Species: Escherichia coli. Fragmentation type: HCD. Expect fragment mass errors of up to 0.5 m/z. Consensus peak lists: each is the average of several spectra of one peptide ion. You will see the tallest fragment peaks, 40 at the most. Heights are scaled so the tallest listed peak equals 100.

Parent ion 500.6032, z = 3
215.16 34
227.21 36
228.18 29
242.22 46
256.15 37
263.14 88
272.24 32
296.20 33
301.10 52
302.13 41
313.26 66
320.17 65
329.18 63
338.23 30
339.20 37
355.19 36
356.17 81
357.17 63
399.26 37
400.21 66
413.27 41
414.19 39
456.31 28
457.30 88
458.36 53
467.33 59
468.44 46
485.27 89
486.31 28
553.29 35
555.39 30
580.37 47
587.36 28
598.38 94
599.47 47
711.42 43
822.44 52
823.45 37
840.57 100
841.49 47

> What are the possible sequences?
LATAQLLEIAGVGDE [high]

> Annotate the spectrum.
840.57,b8
598.38,b6
485.27,b5
263.14,y2
356.17,b7^2
320.17,y3
467.33,b5-18
599.47,b6 iso1
841.49,b8 iso1
711.42,b7
486.31,b5 iso1

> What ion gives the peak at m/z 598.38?
Ion: b6. m/z: 598.38. Corresponds to the first 6 residues (LATAQL), charge 1+.

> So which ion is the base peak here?
That peak, m/z 840.57, is b8: the first 8 residues (LATAQLLE), charge 1+.